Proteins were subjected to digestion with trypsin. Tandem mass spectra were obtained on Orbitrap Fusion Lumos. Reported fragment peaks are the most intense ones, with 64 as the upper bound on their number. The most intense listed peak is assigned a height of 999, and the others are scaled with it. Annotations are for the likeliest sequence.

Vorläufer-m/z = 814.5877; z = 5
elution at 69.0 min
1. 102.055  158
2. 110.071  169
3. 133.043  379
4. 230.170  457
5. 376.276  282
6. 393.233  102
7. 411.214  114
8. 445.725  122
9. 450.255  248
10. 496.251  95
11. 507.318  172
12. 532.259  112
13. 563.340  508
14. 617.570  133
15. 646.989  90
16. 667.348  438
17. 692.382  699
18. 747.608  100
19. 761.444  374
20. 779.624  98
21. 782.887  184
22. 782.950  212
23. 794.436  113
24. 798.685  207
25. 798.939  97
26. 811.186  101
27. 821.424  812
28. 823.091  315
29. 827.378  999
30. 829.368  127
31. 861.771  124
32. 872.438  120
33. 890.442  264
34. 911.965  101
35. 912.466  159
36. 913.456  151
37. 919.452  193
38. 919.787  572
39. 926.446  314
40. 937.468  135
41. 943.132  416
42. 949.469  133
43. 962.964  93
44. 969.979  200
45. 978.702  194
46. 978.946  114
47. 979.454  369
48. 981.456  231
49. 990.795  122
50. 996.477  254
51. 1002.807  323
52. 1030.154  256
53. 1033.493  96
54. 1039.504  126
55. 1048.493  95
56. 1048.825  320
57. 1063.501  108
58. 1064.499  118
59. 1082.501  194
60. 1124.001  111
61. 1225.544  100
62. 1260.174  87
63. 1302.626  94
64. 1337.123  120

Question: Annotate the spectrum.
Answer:
y1 376.276
y2 507.318
y3 667.348
y4 827.378
y5 926.446
y6 1063.501
y6^2 532.259
y10^2 911.965
y14^3 823.091
y16^3 890.442
y17^3 919.452
y18^3 943.132
y19^3 996.477
y20^3 1030.154
b1 393.233
b2 450.255
b3 563.340
b4 692.382
b5 821.424
b6 981.456
b7 1082.501
b16^2 1124.001
b17^2 1302.626
b19^3 949.469
b20^3 1002.807
b21^3 1048.493
b7-H2O 1064.499
prec-NH3^5 811.186
E immonium 102.055
H immonium 110.071
C(cam) immonium 133.043
cleaved tag 230.170
y10^2 M+1 912.466
y17^3 M+1 919.787
b21^3 M+1 1048.825

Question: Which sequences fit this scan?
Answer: [TMT6plex]-YGLEEC[Carbamidomethyl]TC[Carbamidomethyl]ASSDGK[TMT6plex]DDK[TMT6plex]ELC[Carbamidomethyl]HVC[Carbamidomethyl]C[Carbamidomethyl]MK[TMT6plex]
How sure: very strong